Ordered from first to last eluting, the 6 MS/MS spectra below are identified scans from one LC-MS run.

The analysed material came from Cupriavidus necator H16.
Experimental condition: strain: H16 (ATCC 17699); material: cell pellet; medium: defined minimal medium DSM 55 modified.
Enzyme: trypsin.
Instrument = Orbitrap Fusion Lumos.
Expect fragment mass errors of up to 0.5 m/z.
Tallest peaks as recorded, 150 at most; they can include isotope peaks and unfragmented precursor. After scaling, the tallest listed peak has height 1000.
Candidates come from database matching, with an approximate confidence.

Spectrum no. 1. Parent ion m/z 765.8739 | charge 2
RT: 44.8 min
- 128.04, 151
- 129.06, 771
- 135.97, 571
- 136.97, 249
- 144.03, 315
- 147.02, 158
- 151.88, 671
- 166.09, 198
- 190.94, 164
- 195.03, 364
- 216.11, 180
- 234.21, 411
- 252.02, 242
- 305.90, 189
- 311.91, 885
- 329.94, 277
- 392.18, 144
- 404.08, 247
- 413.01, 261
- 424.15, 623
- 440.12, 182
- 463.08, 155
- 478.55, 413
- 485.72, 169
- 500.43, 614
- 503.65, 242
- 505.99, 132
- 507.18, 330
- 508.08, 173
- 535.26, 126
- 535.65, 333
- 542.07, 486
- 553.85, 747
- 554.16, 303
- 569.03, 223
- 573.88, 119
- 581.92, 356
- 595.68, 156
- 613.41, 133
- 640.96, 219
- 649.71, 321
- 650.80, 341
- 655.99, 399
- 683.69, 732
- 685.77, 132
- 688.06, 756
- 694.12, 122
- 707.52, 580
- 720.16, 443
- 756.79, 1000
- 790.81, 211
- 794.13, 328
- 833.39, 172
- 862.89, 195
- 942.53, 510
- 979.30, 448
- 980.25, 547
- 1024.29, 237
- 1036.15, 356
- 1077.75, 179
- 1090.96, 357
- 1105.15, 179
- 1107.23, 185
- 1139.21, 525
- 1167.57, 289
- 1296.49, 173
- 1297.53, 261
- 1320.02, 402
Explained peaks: 147.02 is y1+ +K; 234.21 is y2+ +S; 392.18 is y4+ +AS; 507.18 is y5+ +D; 979.30 is y11+; 1107.23 is y12+ +Q; 554.16 is y12++; 424.15 is b4+; 1024.29 is b11+; 1297.53 is b14+ +DAS; 129.06 is y1-H2O+; 216.11 is y2-H2O+; 166.09 is b2-NH3+; 535.26 is b5-NH3+; 756.79 is prec-H2O++
Match: [Gln->pyro-Glu]-QAIKQAGSAADDASSK
Confidence: good, 90%
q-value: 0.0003 | Measured neutral mass: 1529.733 Da | Residues whose order the peaks leave open: Q1-K4, A6-D11, A13-S14

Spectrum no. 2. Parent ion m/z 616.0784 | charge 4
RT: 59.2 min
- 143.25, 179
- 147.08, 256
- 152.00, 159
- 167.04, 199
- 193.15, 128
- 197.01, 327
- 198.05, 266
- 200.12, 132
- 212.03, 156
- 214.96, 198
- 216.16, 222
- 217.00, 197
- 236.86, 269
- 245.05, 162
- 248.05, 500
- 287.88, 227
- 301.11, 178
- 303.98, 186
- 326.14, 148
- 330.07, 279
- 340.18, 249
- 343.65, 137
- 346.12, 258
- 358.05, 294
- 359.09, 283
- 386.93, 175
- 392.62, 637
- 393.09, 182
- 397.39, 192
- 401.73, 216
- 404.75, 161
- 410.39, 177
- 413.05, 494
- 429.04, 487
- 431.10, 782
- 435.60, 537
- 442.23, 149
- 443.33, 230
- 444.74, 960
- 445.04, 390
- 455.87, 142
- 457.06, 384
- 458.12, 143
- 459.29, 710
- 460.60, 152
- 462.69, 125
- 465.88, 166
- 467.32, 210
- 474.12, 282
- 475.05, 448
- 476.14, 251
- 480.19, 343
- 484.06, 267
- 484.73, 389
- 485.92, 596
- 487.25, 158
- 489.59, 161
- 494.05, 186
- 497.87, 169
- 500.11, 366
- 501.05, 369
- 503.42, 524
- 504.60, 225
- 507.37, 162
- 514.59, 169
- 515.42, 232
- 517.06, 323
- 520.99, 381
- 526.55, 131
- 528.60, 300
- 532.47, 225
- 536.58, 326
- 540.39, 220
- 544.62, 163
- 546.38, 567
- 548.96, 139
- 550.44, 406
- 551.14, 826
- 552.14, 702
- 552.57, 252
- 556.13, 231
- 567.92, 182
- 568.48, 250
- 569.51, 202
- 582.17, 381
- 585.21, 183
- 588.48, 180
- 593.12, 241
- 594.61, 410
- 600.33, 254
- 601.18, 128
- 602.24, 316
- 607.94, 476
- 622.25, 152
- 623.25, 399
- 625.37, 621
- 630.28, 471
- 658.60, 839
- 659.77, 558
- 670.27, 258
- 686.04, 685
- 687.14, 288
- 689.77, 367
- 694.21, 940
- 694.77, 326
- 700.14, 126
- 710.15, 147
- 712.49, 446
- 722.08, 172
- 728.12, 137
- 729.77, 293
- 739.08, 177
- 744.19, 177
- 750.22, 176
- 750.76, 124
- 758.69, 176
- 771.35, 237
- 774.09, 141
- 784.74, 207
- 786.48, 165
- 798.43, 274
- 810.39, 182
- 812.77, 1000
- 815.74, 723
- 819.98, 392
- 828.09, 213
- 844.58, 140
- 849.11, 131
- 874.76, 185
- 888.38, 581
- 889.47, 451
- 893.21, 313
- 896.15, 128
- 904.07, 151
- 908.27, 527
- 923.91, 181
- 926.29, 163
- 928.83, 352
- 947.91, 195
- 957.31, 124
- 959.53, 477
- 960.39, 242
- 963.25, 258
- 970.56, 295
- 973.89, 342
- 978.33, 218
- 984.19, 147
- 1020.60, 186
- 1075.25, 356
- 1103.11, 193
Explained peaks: 147.08 is y1+ +K; 248.05 is y2+ +T; 888.38 is y9+; 959.53 is y10+ +A; 594.61 is y13++ +SAA; 623.25 is y14++ +G; 694.21 is y16++ +AA; 729.77 is y17++ +A; 216.16 is b2+ +SK; 301.11 is a3+; 520.99 is y5+ or y18+++; 960.39 is y10+ M+1
Match: SKIESAANTTAAAGSAAAPAKAATTTK
Confidence: firm, 99%
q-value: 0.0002 | From protein: Hypothetical lipoprotein (H16_B2304, Q0JYT8) | Measured neutral mass: 2460.284 Da | Residues whose order the peaks leave open: S1-K2, I3-T10, S15-A17, P19-T25

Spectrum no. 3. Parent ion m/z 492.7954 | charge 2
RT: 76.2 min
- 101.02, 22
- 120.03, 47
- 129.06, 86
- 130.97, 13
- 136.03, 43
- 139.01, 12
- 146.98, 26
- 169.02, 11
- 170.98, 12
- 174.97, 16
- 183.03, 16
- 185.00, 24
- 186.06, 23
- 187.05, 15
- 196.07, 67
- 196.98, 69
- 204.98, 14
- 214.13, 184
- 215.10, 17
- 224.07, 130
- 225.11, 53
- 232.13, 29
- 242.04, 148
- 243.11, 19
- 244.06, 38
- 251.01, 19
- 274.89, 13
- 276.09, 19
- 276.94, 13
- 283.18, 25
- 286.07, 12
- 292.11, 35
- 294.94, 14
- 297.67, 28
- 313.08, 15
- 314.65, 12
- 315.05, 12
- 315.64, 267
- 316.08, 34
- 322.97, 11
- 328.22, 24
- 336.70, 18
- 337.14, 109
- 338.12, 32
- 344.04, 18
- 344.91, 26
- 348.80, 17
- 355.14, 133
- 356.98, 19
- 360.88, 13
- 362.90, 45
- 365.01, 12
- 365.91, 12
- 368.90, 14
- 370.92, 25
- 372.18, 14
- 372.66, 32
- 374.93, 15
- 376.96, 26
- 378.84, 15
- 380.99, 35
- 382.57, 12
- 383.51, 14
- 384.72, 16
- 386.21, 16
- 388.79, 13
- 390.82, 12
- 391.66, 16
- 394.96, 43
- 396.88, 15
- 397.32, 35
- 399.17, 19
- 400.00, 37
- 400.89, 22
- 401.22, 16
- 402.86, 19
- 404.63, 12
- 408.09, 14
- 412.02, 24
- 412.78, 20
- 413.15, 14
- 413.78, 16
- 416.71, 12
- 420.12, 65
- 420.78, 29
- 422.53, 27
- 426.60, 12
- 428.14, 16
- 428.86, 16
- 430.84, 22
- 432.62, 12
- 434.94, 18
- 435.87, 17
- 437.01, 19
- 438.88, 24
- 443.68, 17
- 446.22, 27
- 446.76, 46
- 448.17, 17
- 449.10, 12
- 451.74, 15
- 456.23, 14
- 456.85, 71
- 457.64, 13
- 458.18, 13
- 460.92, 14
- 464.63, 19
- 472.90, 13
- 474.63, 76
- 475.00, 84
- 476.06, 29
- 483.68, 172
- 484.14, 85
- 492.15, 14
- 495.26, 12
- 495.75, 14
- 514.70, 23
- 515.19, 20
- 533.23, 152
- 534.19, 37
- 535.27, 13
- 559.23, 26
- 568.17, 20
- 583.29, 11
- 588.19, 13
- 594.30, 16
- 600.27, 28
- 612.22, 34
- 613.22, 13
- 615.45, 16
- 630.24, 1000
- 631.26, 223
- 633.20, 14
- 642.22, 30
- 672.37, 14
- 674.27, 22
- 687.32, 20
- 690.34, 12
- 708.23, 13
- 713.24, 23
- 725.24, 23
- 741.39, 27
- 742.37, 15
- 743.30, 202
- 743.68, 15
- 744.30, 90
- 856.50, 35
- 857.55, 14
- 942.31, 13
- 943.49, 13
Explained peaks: 232.13 is y2+ +GR; 446.22 is y4+ +TI; 533.23 is y5+ +S; 630.24 is y6+ +P; 315.64 is y6++; 743.30 is y7+ +L; 856.50 is y8+ +L; 242.04 is b2+ +QL; 355.14 is b3+ +L; 224.07 is b2-H2O+; 337.14 is b3-H2O+; 101.02 is a1+; 214.13 is a2+ or y2-H2O+; 483.68 is prec-H2O++; 534.19 is y5+ M+1; 631.26 is y6+ M+1; 857.55 is y8+ M+1
Match: QLLPSTIGR
Confidence: firm, 99%
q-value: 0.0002 | From protein: Uptake hydrogenase large subunit (hoxG, P31891) | Measured neutral mass: 983.576 Da | Residues whose order the peaks leave open: T6-I7, G8-R9

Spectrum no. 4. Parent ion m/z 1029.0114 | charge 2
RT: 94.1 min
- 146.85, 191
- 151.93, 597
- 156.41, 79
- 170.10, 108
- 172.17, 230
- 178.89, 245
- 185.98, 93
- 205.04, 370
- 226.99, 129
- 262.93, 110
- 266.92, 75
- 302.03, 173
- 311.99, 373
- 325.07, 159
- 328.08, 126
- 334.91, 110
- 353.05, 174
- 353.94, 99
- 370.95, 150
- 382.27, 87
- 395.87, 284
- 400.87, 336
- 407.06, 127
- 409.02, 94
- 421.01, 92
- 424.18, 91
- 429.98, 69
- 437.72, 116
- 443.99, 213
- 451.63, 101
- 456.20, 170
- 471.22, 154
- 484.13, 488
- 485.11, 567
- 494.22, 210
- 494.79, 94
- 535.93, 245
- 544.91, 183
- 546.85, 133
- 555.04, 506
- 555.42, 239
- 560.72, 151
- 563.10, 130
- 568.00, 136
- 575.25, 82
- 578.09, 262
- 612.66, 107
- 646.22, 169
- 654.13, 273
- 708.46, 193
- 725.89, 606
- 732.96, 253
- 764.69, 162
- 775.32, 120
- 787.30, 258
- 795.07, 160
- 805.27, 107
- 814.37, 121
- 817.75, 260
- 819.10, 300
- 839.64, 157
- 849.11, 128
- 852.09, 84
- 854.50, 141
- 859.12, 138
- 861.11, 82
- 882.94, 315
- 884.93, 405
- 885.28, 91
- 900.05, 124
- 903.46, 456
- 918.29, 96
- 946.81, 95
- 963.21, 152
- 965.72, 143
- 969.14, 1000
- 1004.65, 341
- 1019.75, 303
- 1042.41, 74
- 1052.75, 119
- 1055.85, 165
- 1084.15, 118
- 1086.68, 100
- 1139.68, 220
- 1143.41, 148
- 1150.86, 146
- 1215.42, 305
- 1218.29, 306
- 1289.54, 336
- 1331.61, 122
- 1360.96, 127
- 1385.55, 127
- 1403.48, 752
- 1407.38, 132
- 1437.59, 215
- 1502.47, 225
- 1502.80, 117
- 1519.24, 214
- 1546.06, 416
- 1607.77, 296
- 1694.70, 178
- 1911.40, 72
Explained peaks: 146.85 is y1+ +K; 575.25 is y7+; 903.46 is y10+ +AEK; 1218.29 is y13+ +SDI; 1289.54 is y14+ +A; 1403.48 is y15+ +N; 1502.47 is y16+ +V; 787.30 is y17++ +A; 370.95 is b4+; 484.13 is b5+ +L; 555.04 is b6+ +A; 654.13 is b7+ +V; 185.98 is y2-H2O+; 328.08 is y4-H2O+; 443.99 is y5-NH3+; 1385.55 is y15-H2O+; 353.05 is b4-H2O+; 1694.70 is b18-NH3+; 456.20 is a5+; 885.28 is y10-H2O+ or y19-H2O++; 1019.75 is prec-H2O++
Match: [Gln->pyro-Glu]-QASTLAVNASDIAEKGGDAAGK
Confidence: good, 90%
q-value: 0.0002 | From protein: HAMP domain-containing protein (H16_B1933, Q0JZV9) | Measured neutral mass: 2056.008 Da | Residues whose order the peaks leave open: Q1-T4, S10-I12, A13-K15, G16-G21

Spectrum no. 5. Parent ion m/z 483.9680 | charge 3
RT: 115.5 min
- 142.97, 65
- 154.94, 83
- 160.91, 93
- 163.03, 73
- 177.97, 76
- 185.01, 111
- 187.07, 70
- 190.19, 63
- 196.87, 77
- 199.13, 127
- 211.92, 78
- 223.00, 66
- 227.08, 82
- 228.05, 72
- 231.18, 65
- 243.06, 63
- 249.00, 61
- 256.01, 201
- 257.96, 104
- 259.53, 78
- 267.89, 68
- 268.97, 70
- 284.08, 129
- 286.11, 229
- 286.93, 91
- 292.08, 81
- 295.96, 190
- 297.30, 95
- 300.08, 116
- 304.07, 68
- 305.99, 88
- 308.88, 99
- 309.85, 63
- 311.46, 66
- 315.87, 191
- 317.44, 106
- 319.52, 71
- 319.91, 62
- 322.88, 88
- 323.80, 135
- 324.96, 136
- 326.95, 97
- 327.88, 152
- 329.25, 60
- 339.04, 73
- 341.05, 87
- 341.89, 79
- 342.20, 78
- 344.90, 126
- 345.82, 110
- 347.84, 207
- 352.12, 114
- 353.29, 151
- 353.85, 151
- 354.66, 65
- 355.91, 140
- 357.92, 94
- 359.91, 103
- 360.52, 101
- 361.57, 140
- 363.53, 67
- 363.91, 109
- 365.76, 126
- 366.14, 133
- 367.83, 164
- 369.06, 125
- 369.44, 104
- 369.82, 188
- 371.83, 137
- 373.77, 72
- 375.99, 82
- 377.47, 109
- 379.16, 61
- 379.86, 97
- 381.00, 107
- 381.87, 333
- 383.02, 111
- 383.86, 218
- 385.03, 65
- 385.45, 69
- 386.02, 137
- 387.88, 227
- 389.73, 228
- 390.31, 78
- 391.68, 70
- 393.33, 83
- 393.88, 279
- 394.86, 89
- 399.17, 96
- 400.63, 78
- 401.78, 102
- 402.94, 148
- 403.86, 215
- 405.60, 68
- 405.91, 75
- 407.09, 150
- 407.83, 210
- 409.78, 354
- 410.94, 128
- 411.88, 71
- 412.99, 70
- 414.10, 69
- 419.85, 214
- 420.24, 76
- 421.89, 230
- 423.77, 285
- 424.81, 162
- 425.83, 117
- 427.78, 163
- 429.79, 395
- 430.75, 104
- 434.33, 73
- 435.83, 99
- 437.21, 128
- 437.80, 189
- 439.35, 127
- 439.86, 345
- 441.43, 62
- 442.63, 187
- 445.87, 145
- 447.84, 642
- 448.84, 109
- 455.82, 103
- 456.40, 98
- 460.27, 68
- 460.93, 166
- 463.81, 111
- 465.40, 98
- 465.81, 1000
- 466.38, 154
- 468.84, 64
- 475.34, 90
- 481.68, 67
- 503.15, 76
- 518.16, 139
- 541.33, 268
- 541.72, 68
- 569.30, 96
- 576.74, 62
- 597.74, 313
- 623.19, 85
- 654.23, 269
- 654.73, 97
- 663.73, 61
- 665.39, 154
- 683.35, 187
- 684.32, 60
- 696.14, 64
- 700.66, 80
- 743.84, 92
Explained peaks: 683.35 is y6+; 597.74 is y11++; 327.88 is b7++; 684.32 is y6+ M+1
Match: AALIDAVIPAAIRR
Confidence: good, 90%
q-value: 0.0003 | From protein: Glycine dehydrogenase (decarboxylating) (gcvP, Q0K5P3) | Measured neutral mass: 1448.882 Da | Residues whose order the peaks leave open: A1-L3, I4-V7, P9-R14

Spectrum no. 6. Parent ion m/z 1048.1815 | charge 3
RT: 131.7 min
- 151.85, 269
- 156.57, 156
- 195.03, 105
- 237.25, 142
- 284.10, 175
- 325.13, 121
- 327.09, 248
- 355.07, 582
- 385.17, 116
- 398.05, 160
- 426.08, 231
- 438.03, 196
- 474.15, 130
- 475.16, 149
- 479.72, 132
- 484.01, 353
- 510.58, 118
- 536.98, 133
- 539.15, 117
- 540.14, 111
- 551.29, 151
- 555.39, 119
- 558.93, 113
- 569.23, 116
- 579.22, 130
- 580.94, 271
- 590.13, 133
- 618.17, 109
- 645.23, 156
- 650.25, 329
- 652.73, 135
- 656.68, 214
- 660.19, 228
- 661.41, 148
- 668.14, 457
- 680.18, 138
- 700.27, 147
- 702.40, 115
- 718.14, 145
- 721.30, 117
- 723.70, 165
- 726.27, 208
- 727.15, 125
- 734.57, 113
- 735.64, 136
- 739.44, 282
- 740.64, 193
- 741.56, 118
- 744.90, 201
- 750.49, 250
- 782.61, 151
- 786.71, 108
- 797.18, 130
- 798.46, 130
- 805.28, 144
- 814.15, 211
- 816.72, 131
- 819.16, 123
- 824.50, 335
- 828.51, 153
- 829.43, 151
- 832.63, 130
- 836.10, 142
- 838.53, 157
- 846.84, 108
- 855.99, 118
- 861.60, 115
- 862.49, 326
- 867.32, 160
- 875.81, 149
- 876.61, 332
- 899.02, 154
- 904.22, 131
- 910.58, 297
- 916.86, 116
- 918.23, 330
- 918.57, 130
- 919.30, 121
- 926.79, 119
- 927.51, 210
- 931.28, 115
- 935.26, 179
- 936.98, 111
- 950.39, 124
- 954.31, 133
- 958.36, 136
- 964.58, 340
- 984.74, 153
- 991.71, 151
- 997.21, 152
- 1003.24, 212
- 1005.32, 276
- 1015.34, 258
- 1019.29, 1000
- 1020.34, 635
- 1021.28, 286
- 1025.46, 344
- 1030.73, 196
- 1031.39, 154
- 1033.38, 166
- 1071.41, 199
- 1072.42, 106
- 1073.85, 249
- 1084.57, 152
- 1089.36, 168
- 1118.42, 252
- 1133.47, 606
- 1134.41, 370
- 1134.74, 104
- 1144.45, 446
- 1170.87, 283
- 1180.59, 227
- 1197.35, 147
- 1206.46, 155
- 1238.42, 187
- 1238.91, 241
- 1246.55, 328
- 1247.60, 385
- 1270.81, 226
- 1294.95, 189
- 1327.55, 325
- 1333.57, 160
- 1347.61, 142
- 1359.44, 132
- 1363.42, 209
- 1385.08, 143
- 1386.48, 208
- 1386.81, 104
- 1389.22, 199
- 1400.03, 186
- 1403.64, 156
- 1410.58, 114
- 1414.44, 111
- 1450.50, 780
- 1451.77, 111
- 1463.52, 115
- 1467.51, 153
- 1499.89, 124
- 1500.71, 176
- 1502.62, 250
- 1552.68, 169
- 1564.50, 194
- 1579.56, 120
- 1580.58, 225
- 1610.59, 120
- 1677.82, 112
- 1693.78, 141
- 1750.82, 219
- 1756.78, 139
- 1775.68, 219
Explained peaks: 474.15 is y4+; 660.19 is y6+ +AD; 1019.29 is y9+ +PFD; 1133.47 is y10+ +N; 1246.55 is y11+ +L; 1450.50 is y13+ +GM[Oxidation]; 1775.68 is y16+ +VLI; 1359.44 is y25++; 284.10 is b3+ +APD; 355.07 is b4+ +A; 426.08 is b5+ +A; 668.14 is b7+ +EL; 867.32 is b9+ +AQ; 846.84 is b17++; 650.25 is b7-H2O+; 721.30 is b8-H2O+; 1020.34 is y9+ M+1; 1134.41 is y10+ M+1
Match: APDAAELAQM[Oxidation]KPGAVLIGM[Oxidation]LNPFDADNNAR
Confidence: firm, 98%
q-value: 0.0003 | From protein: NAD(P) transhydrogenase subunit alpha part 1 (pntAa3, Q0K718) | Measured neutral mass: 3141.523 Da | Residues whose order the peaks leave open: A1-D3, E6-L7, A8-Q9, M10-A14, V15-I17, G18-M19, P22-D24, A25-D26, N27-R30